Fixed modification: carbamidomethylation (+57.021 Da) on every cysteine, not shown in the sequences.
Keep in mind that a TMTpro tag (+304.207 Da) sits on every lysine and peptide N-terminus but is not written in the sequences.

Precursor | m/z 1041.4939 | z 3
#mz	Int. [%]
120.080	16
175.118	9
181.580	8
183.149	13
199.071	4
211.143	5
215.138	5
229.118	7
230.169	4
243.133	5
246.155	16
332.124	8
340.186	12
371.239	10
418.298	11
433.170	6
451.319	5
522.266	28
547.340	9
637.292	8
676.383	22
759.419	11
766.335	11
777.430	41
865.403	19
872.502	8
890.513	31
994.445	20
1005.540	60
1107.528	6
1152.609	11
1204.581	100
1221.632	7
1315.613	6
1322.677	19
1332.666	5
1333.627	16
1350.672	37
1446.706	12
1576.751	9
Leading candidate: LEETLDFS[Phospho]EVELEPIEVEDFEAR
P(correct): 99%
Other possibilities: none found
Chemical formula: C129[13C]7H210N27[15N]2O52P; Theoretical neutral mass: 3121.4593 Da; Bonds covered: 18 of 22; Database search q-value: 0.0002; Protein's organism: Mus musculus; Order not fixed by the main ion series: S8-E11, F20-E21
Explained peaks: y10 1204.58, b6 1005.54, b4 777.43, b9-H3PO4 1350.67, b5 890.51, y4 522.27, b3 676.38, y8 994.45, y7 865.40, y11 1333.63, immonium F 120.08, y2 246.16, int PI-CO 183.15, int LEP 340.19, y12 1446.71, b1 418.30, b4-H2O 759.42, b7 1152.61, y6 766.34, b2 547.34, y1 175.12, b5-H2O 872.50, y5 637.29, int LD 229.12, b8-H3PO4 1221.63, y9 1107.53, y11-H2O 1315.61, int TL 215.14, int PI 211.14, int EL 243.13

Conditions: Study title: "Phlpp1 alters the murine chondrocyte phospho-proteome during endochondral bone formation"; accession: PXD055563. The sample under study is from Mus musculus. The sample: material: chondrocytes; extract: phosphopeptide enriched (Fe-NTA); fraction: 08. Protease: trypsin. Data were collected on Orbitrap Fusion Lumos.